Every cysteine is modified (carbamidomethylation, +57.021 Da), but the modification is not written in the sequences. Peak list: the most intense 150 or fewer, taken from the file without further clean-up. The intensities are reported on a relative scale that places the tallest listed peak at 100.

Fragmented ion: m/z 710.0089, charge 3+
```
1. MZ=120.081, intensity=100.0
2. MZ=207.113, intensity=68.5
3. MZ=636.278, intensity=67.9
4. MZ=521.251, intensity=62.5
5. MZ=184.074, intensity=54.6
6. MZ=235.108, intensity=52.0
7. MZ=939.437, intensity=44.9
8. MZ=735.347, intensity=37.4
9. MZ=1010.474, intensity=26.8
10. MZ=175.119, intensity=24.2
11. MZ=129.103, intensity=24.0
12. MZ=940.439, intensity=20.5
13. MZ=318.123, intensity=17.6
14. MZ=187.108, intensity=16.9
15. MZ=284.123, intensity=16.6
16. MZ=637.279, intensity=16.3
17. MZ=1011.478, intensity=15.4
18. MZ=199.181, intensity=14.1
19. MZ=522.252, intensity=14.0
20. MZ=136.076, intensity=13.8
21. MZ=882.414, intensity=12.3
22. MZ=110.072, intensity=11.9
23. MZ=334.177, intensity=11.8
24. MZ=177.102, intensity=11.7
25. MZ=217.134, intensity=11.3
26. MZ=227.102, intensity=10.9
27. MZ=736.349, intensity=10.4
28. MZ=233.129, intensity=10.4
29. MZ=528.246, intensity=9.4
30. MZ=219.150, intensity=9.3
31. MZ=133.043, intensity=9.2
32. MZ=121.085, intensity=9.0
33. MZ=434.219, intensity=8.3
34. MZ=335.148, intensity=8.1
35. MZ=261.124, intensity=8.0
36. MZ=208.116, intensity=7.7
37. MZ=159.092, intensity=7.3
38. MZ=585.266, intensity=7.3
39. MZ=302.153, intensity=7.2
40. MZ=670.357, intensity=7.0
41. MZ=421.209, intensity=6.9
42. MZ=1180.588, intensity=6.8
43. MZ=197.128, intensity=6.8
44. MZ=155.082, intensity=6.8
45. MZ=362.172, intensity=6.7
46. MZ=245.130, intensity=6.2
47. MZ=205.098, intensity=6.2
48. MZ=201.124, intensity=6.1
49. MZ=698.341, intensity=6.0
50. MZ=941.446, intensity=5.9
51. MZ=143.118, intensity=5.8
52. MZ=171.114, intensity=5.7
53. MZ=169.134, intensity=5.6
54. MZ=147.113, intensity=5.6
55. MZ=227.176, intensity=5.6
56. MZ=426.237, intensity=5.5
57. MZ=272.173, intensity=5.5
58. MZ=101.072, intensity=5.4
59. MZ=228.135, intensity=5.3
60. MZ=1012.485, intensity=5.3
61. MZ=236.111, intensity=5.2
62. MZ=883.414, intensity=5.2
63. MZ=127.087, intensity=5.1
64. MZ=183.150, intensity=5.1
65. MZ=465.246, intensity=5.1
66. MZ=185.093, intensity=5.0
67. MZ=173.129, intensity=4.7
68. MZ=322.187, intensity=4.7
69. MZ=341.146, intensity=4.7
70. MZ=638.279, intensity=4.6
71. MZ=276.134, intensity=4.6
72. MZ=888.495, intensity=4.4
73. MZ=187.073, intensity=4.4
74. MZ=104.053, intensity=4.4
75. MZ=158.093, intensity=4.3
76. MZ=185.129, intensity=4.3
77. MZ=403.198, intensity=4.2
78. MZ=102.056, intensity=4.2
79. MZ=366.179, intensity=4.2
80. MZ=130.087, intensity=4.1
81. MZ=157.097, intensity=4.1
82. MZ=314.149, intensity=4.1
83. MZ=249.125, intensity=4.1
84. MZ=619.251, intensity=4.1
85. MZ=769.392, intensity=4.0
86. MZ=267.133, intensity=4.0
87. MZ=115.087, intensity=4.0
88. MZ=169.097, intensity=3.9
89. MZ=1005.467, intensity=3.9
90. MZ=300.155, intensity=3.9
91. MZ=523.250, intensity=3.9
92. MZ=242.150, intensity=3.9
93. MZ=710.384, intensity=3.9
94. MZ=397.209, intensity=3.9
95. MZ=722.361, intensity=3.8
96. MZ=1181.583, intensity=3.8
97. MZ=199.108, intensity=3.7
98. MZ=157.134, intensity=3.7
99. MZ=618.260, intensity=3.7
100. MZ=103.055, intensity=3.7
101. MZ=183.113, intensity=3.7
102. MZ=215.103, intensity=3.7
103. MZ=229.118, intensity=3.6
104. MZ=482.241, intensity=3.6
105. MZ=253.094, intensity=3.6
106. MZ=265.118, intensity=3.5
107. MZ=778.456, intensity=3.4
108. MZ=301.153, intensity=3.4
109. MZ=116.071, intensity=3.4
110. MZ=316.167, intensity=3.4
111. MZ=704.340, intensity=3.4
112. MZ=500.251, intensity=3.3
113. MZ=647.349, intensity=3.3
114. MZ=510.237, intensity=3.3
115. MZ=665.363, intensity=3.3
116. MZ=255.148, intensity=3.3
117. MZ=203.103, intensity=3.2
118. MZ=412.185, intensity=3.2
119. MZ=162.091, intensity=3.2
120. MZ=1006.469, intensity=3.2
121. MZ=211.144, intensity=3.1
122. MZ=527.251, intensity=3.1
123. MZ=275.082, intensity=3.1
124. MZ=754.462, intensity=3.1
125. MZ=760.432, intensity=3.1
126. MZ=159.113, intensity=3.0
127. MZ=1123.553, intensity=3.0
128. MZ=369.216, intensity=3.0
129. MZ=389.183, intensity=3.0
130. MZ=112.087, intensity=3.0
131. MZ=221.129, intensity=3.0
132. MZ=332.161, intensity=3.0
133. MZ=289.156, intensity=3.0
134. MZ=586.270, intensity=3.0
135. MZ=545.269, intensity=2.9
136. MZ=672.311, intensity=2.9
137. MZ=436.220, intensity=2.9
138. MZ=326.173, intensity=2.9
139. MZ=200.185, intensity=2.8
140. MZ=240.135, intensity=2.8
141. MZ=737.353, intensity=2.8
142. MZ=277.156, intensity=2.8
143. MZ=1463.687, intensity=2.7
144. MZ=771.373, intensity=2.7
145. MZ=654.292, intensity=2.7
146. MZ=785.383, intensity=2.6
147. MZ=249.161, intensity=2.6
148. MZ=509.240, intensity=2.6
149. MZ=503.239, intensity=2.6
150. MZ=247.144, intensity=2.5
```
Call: SFVSPFGPEGLAGFVDSVCR
Posterior probability: 99%
Other contenders: n/a
Monoisotopic mass: 2127.0095 Da
Share of listed intensity explained: 71%
Cleavages seen: 15 of 19
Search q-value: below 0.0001
Residues the ladder does not order: S1-F2, P5-F6, G7-E9
Peak annotations: 102.056 immonium E, 112.087 immonium R-NH3, 120.081 immonium F, 121.085 immonium F 13C, 127.087 int(GP-CO), 133.043 immonium C(cam), 143.118 int(GL-CO), 155.082 int(GP), 157.097 int(SP-CO), 157.134 int(LA-CO), 158.093 y1-NH3, 159.113 int(VS-CO), 169.097 int(VS-H2O), 171.114 int(GL), 175.119 y1, 177.102 int(FG-CO), 185.093 int(SP), 185.129 int(LA), 187.073 int(EG), 187.108 int(VS), 199.108 int(PE-CO), 205.098 int(FG), 207.113 a2, 208.116 a2 13C, 215.103 int(VD), 217.134 int(PF-CO), 219.150 int(FV-CO), 227.102 int(PE), 235.108 b2, 236.111 b2 13C, 242.150 int(GLA), 245.130 int(PF), 247.144 int(FV), 276.134 int(AGF), 284.123 int(GPE), 300.155 int(EGL), 302.153 int(PFG), 314.149 int(SPF-H2O), 316.167 b3-H2O, 318.123 y2-NH3, 332.161 int(SPF), 334.177 b3, 335.148 y2, 341.146 int(GPEG), 362.172 int(FVD), 389.183 int(SPFG), 397.209 int(PEGL), 403.198 b4-H2O, 421.209 b4, 434.219 y3, 500.251 b5-H2O, 503.239 y4-H2O, 521.251 y4, 522.252 y4 13C, 528.246 int(PFGPE), 585.266 int(PFGPEG), 586.270 int(PFGPEG) 13C, 619.251 y5-NH3, 636.278 y5, 637.279 y5 13C, 638.279 y5 13C2, 704.340 p-NH3^3, 735.347 y6, 736.349 y6 13C, 737.353 y6 13C2, 882.414 y7, 883.414 y7 13C, 939.437 y8, 940.439 y8 13C, 941.446 y8 13C2, 1005.467 b10, 1006.469 b10 13C, 1010.474 y9, 1011.478 y9 13C, 1012.485 y9 13C2, 1123.553 y10, 1180.588 y11, 1181.583 y11 13C, 1463.687 y14

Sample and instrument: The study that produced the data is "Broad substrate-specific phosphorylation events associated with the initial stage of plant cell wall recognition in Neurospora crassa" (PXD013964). The sample originates from Neurospora crassa. Sample details: strain: FGSC 2489; genotype: wild type; medium: Vogel's salts, pre-grown on 2% sucrose; treatment: D-galacturonic acid + L-rhamnose; dose: 1 mM each; time: 2 minute. Peptides were generated by digestion with trypsin. Instrument for these spectra: Q Exactive.